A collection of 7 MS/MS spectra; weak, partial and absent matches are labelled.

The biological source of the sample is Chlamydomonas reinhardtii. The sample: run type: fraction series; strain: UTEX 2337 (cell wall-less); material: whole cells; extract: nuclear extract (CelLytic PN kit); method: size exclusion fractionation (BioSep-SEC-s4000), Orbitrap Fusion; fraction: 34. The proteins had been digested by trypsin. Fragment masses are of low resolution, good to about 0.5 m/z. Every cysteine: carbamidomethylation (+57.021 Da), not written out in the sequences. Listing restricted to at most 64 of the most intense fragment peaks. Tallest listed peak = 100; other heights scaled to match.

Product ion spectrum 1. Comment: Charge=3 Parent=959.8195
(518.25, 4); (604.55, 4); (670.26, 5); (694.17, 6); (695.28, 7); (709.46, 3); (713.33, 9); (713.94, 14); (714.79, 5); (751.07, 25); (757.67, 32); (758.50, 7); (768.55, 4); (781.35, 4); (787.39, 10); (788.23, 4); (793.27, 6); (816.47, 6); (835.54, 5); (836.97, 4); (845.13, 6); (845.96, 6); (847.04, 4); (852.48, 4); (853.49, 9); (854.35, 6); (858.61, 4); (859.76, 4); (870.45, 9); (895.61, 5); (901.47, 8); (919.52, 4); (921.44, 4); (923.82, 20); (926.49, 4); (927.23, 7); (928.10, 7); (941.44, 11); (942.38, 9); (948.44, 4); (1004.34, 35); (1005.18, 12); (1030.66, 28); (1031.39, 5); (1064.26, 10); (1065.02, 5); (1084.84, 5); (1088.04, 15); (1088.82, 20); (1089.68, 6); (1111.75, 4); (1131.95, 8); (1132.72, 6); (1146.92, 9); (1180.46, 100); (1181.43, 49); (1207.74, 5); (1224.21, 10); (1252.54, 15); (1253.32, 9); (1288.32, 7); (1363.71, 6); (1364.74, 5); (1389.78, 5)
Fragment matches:
| m/z | ion |
|---|---|
| 757.67 | y(14)++ |
| 1004.34 | y(19)++ |
| 1088.82 | y(21)++ |
| 1180.46 | y(23)++ |
| 787.39 | y(23)+++ |
| 1224.21 | y(24)++ |
| 1252.54 | y(25)++ |
| 1288.32 | y(26)++ |
| 518.25 | b(6) |
| 870.45 | b(10) |
| 1064.26 | b(12) |
| 1363.71 | b(15) |
| 781.35 | b(9)-H2O |
| 852.48 | b(10)-H2O |
| 1364.74 | b(15) isotope |
Candidates:
- SSQAGSPSPAPPVEAPPPEQ(deam)VQAAAPPRR, 45%
- SSQAGSPSPAPPVEAPPPEQVQ(deam)AAAPPRR, 40%
- SSQAGSPSPAPPVEAPPPEQVQAAAPPRR selected as M+1, 5%
Either deamidation, or the instrument picked a heavier isotope.
Precursor neutral mass: 2876.437 Da

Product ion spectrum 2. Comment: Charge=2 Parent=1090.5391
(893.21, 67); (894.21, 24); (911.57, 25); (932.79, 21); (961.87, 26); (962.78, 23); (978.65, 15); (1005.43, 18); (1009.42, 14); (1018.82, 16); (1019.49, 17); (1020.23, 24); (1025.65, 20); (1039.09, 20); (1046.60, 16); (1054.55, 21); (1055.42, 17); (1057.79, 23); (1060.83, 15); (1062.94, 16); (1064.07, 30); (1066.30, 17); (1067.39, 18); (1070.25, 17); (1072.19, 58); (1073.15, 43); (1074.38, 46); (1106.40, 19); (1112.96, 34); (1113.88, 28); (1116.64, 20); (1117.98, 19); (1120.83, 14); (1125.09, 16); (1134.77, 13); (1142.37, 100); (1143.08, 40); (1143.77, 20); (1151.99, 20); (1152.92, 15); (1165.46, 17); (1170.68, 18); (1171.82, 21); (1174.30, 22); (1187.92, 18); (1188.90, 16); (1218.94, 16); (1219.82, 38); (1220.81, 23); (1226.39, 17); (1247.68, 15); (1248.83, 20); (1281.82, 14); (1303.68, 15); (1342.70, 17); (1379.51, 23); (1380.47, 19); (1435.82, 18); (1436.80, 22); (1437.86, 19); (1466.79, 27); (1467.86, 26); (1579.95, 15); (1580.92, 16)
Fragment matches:
| m/z | ion |
|---|---|
| 1303.68 | y(11) |
| 1466.79 | y(12) |
| 1579.95 | y(13) |
| 1005.43 | b(8) |
| 1247.68 | b(10) |
| 1116.64 | b(9)-H2O |
| 1342.70 | b(11)-H2O |
| 1467.86 | y(12) isotope |
| 1580.92 | y(13) isotope |
Candidates:
- LSDHFIYEELLETLEAEK selected as M+1, 45%
Precursor neutral mass: 2179.064 Da (M+1 peak)

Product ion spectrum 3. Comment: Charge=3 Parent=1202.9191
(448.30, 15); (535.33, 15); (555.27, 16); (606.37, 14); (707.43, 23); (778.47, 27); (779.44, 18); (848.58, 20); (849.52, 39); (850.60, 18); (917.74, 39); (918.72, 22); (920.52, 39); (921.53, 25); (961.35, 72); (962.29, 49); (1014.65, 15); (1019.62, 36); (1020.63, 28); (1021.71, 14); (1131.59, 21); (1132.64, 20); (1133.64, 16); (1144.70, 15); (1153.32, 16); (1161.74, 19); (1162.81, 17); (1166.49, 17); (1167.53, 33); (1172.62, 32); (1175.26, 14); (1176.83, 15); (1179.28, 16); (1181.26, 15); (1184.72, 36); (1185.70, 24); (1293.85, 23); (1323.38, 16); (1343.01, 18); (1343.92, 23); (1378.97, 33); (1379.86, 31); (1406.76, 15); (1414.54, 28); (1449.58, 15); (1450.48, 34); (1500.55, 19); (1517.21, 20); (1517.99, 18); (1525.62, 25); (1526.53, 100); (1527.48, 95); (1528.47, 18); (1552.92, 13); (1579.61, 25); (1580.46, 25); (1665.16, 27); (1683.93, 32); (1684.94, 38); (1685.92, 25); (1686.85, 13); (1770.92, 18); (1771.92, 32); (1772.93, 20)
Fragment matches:
| m/z | ion |
|---|---|
| 448.30 | y(4) |
| 535.33 | y(5) |
| 606.37 | y(6) |
| 707.43 | y(7) |
| 778.47 | y(8) |
| 920.52 | y(10) |
| 1019.62 | y(11) |
| 1132.64 | y(12) |
| 917.74 | y(18)++ |
| 961.35 | y(19)++ |
| 1525.62 | y(29)++ |
| 1406.76 | b(13) |
| 1684.94 | b(15) |
| 1771.92 | b(16) |
| 1293.85 | b(23)++ |
| 1414.54 | b(26)++ |
| 1500.55 | b(28)++ |
| 1579.61 | b(30)++ |
| 1144.70 | b(11)-H2O |
| 849.52 | y(9) or b(8) |
| 1378.97 | y(26)++ or b(25)++ |
| 921.53 | y(10) isotope |
| 1020.63 | y(11) isotope |
| 1133.64 | y(12) isotope |
| 1685.92 | b(15) isotope |
| 1772.93 | b(16) isotope |
Candidates:
- VLN(deam)IDPPVLTVDEFMSPEECDAIVAAATASGLMK selected as M+2, 55%
- VLNIDPPVLTVDEFMSPEECDAIVAAATASGLMK selected as M+3, 35%
Either deamidation, or the instrument picked a heavier isotope.
Protein's organism: Chlamydomonas reinhardtii
Precursor neutral mass: 3605.735 Da (M+2 peak)

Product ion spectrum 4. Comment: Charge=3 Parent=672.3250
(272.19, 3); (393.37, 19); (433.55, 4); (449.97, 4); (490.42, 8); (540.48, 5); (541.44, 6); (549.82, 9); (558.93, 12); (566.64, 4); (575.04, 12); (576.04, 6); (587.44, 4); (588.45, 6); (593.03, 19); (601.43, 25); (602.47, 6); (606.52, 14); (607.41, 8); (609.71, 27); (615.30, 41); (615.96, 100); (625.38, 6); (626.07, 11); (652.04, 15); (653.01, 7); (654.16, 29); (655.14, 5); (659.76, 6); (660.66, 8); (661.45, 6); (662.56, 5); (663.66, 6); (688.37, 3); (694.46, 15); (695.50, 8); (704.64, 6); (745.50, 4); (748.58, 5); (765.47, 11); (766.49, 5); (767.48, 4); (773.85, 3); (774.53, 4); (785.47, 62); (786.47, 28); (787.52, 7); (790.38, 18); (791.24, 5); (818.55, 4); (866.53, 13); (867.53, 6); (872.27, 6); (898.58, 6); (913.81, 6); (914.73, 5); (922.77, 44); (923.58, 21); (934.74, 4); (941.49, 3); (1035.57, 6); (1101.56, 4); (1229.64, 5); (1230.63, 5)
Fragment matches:
| m/z | ion |
|---|---|
| 587.44 | y(5) |
| 688.37 | y(6) |
| 785.47 | y(7) |
| 393.37 | y(7)++ |
| 898.58 | y(8) |
| 558.93 | b(10)++ |
| 1229.64 | b(11) |
| 549.82 | b(10)-H2O++ |
| 606.52 | b(11)-H2O++ |
| 615.30 | b(6) or b(11)++ |
| 786.47 | y(7) isotope |
| 1230.63 | b(11) isotope |
Candidates:
- CKPDGGDLSWIPTSEVPR selected as M+1, 70%
Precursor neutral mass: 2013.953 Da (M+1 peak)

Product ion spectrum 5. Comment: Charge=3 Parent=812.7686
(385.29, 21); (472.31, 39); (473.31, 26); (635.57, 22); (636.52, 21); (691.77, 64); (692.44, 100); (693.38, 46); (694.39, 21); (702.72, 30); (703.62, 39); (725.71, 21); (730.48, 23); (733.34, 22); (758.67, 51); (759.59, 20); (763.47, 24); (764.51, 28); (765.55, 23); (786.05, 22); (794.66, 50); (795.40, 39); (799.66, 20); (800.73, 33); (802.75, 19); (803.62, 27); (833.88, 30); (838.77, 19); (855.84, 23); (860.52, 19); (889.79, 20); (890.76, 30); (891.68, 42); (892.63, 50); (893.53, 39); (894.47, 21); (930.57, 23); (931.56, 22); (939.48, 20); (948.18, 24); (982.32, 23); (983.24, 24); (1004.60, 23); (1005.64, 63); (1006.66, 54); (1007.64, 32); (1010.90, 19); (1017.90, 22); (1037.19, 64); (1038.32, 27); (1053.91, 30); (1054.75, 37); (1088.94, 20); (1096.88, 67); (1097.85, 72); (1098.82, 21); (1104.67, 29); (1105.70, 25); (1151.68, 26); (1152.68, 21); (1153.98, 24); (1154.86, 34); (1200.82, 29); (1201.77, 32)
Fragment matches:
| m/z | ion |
|---|---|
| 799.66 | y(14)++ |
| 982.32 | y(17)++ |
| 1017.90 | y(18)++ |
| 1097.85 | y(19)++ |
| 891.68 | b(15)++ |
| 948.18 | b(16)++ |
| 1096.88 | b(19)++ |
| 385.29 | y(10)+++ or b(3)-NH3 |
Candidates:
- KLCASYDLFLADDRILPSLPK selected as M+1, 98%
Mods: only the fixed ones
Calculated mass: 2434.2930 Da
Bond coverage: 7 of 20
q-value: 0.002
Protein's organism: Chlamydomonas reinhardtii
Precursor neutral mass: 2435.284 Da (M+1 peak)

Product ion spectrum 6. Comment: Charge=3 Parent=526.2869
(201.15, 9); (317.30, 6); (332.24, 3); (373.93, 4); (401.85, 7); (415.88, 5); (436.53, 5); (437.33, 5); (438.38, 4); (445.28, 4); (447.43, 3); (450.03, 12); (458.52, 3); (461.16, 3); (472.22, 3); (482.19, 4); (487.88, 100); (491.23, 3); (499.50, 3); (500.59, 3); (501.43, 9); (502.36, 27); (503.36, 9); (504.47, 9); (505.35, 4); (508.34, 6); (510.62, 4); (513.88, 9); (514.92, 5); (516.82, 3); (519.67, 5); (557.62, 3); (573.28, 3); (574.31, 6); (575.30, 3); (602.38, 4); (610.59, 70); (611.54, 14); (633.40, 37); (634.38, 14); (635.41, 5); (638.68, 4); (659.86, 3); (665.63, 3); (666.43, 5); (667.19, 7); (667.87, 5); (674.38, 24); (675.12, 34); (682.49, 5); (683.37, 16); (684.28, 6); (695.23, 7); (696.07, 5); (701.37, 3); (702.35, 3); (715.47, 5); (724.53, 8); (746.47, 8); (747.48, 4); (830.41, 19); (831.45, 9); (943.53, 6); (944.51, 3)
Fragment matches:
| m/z | ion |
|---|---|
| 332.24 | y(3) |
| 445.28 | y(4) |
| 502.36 | y(5) |
| 633.40 | y(6) |
| 746.47 | y(7) |
| 373.93 | y(7)++ |
| 447.43 | y(8)++ |
| 504.47 | y(9)++ |
| 610.59 | y(11)++ |
| 674.38 | y(12)++ |
| 450.03 | y(12)+++ |
| 487.88 | y(13)+++ |
| 683.37 | b(6) |
| 830.41 | b(7) |
| 415.88 | b(7)++ |
| 943.53 | b(8) |
| 472.22 | b(8)++ |
| 715.47 | b(13)++ |
| 201.15 | a(2) |
| 503.36 | y(5) isotope |
| 634.38 | y(6) isotope |
| 684.28 | b(6) isotope |
| 747.48 | y(7) isotope |
| 831.45 | b(7) isotope |
| 944.51 | b(8) isotope |
Candidates:
- DIKPDNFLMGLGKK selected as M+1, 99%
Mods: none
Calculated mass: 1574.8490 Da
Bond coverage: 11 of 13
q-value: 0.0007
Precursor neutral mass: 1575.839 Da (M+1 peak)

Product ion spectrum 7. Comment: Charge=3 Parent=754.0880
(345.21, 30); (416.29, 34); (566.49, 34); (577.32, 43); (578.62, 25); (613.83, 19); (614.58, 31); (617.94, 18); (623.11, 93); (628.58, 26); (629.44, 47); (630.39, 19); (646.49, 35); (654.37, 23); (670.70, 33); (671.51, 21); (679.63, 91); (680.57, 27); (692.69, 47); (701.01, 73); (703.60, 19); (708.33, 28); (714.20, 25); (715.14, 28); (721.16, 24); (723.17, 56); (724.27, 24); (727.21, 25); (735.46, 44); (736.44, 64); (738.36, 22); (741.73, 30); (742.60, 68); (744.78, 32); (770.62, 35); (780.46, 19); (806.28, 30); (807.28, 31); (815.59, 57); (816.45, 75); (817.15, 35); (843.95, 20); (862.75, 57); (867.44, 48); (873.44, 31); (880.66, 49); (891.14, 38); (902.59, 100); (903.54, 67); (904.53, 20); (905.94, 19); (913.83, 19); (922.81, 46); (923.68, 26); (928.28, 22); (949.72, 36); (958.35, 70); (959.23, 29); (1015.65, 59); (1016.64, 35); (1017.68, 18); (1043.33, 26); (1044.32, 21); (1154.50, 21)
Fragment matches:
| m/z | ion |
|---|---|
| 345.21 | y(3) |
| 416.29 | y(4) |
| 629.44 | y(6) |
| 815.59 | y(7) |
| 902.59 | y(8) |
| 1015.65 | y(9) |
| 727.21 | y(13)++ |
| 566.49 | b(12)++ |
| 623.11 | b(13)++ |
| 679.63 | b(14)++ |
| 723.17 | b(15)++ |
| 873.44 | b(17)++ |
| 922.81 | b(18)++ |
| 958.35 | b(19)++ |
| 1043.33 | b(21)++ |
| 714.20 | b(15)-H2O++ |
| 913.83 | b(18)-H2O++ |
| 630.39 | y(6) isotope |
| 903.54 | y(8) isotope |
| 1016.64 | y(9) isotope |
Candidates:
- KPAPPAGSTPLNILSWNVAGLR selected as M+1, 90%
- KPAPPAGSTPLN(deam)ILSWNVAGLR, 5%
Either deamidation, or the instrument picked a heavier isotope.
Mods: none
Calculated mass: 2258.2535 Da
Bond coverage: 10 of 21
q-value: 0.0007
Protein's organism: Chlamydomonas reinhardtii
Precursor neutral mass: 2259.242 Da (M+1 peak)